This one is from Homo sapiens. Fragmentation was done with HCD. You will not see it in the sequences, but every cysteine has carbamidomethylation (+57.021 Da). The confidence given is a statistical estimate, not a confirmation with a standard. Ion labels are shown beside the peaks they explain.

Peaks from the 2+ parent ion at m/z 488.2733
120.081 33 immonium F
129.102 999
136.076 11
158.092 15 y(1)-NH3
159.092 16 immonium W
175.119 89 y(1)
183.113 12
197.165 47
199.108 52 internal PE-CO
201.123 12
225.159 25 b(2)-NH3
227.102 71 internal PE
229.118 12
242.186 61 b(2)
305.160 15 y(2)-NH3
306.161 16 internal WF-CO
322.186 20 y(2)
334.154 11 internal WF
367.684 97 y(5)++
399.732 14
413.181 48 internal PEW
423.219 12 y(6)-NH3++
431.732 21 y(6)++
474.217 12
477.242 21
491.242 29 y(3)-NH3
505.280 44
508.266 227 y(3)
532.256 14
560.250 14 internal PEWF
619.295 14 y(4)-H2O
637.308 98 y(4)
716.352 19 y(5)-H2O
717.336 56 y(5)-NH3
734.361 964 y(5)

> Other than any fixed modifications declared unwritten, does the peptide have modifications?
No, there is none to report.

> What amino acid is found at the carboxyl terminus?
The residue is arginine (R).

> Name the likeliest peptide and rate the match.
LKPEWFR
ID confidence: 99%